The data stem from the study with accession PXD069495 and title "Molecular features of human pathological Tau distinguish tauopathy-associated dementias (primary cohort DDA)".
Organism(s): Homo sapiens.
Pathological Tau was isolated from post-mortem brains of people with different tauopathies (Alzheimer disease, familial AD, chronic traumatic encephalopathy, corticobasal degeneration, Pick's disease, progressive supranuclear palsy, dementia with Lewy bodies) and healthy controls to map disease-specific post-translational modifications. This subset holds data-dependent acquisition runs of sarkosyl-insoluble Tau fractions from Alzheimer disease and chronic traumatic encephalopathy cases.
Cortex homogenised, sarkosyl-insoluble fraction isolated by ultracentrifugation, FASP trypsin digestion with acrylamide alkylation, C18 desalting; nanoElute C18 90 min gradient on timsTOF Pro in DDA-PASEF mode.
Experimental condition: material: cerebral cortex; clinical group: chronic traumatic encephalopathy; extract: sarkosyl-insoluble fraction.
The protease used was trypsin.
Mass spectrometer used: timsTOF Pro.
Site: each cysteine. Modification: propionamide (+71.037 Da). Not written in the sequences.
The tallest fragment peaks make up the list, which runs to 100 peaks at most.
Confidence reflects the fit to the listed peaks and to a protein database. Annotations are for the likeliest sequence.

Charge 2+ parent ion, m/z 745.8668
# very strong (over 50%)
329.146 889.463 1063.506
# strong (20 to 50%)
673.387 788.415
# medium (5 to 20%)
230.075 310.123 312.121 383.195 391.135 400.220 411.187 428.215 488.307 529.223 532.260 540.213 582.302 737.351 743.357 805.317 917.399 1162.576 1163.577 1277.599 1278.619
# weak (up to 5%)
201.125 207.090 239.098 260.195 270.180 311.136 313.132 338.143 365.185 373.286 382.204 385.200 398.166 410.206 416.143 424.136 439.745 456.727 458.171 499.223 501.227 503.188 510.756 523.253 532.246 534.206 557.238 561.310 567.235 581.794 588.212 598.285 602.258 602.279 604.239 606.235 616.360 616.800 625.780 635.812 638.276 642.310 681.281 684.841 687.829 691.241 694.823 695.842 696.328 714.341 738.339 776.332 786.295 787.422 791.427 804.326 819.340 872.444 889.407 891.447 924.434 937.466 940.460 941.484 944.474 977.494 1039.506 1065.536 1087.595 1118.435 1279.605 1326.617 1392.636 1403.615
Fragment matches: int. ND = 230.075, y2 = 260.195, b3-H2O = 311.136, b3-NH3 = 312.121, b3 = 329.146, y3 = 373.286, a4 = 400.220, b4-H2O = 410.206, b4-NH3 = 411.187, int. N(deam)GQD = 416.143, b4 = 428.215, y4 = 488.307, int. NDVC = 503.188, y9-H2O++ = 523.253, y9++ = 532.260, y10++ = 581.794, b5 = 602.258, y5 = 616.360, y6 = 673.387, y12++ = 696.328, parent-NH3++ = 737.351, y7 = 788.415, y8-NH3 = 872.444, y8 = 889.463, y9 = 1063.506, b10 = 1118.435, y10 = 1162.576, y10 M+1 = 1163.577, y11 = 1277.599
Leading candidate: VNDVCTN(deam)GQDLIK (prob. 0.98)
Elemental formula: C61H103N17O24S
Calculated monoisotopic mass: 1489.7083 Da
Error: +7.2 ppm
Protein's organism: Homo sapiens